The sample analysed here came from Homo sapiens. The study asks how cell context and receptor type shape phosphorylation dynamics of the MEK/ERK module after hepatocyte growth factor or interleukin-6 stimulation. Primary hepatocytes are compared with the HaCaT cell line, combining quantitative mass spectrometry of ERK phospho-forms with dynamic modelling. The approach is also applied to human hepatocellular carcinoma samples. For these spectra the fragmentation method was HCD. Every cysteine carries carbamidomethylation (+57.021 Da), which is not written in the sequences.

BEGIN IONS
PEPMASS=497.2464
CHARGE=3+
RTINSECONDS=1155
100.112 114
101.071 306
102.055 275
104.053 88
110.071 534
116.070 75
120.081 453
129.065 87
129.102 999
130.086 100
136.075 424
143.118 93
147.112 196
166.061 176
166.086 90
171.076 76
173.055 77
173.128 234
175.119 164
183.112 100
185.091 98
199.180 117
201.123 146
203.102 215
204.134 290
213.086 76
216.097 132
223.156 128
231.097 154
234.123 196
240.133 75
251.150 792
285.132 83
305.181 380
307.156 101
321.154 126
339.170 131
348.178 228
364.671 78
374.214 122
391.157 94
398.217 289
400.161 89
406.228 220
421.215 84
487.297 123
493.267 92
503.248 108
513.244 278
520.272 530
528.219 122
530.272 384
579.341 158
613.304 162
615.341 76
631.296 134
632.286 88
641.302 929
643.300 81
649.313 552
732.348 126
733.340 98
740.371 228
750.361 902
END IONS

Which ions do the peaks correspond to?
* 147.112 = y1 +K
* 204.134 = y2 +G
* 305.181 = y3 +T
* 406.228 = y4 +T
* 520.272 = y5 +N
* 649.313 = y6 +E
* 750.361 = y7 +T
* 251.150 = b2 +LH
* 398.217 = b3 +F
* 513.244 = b4 +D
* 641.302 = b5 +Q
* 321.154 = b5++
* 740.371 = b6 +V
* 421.215 = b7++ +T
* 129.102 = y1-H2O
* 130.086 = y1-NH3
* 503.248 = y5-NH3
* 632.286 = y6-NH3
* 732.348 = y7-H2O
* 733.340 = y7-NH3
* 223.156 = a2
* 613.304 = a5
* 173.128 = internal-VT-CO
* 183.112 = internal-VT-H2O
* 185.091 = internal-TT-H2O
* 201.123 = internal-VT
* 203.102 = internal-TT
* 213.086 = internal-TE-H2O
* 216.097 = internal-NT
* 231.097 = internal-TE
* 285.132 = internal-HF
* 400.161 = internal-HFD
* 528.219 = internal-HFDQ
* 101.071 = imm. Q
* 102.055 = imm. E
* 110.071 = imm. H
* 120.081 = imm. F

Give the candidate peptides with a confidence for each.
* LHFDQVTENTTGK (0.99)